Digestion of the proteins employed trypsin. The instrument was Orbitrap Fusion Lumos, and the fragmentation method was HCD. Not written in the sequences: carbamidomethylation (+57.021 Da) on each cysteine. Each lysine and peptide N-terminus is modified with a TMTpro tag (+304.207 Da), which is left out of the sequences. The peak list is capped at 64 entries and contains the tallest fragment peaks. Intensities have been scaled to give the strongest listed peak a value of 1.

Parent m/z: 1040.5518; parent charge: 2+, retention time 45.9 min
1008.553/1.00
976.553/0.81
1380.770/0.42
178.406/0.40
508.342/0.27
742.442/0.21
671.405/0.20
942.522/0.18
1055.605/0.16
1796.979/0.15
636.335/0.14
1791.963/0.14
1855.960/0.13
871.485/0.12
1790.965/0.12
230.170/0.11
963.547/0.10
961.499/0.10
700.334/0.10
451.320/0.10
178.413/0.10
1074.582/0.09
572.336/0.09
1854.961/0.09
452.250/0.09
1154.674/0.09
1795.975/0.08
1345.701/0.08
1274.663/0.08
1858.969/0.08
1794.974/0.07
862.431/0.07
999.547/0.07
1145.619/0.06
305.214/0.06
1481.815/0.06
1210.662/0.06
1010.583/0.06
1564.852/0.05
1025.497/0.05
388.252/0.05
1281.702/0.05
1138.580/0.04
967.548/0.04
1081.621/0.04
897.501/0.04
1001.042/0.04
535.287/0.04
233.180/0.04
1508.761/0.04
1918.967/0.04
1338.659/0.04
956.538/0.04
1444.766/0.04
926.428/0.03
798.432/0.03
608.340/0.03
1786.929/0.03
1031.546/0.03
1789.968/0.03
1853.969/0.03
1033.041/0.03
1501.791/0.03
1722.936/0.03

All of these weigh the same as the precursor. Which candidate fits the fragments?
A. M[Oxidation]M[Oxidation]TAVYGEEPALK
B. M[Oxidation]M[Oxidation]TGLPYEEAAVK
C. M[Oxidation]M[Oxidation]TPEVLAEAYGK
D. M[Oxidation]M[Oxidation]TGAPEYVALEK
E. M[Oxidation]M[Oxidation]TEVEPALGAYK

C (M[Oxidation]M[Oxidation]TPEVLAEAYGK).

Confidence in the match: confident
Assignments:
cleaved tag 305.214
y1 451.320
b1 452.250
y2 508.342
b2-64 535.287
b3-64 636.335
y3 671.405
b3 700.334
y4 742.442
b5-64 862.431
y5 871.485
b5 926.428
y6 942.522
b6-64 961.499
parent-64(2+) 1008.553
b6 1025.497
parent-18(2+) 1031.546
y7 1055.605
b7-64 1074.582
b7 1138.580
b8-64 1145.619
y8 1154.674
b9-64 1274.663
b9 1338.659
b10-64 1345.701
y10 1380.770
y11 1481.815
b11-64 1508.761
y12-64 1564.852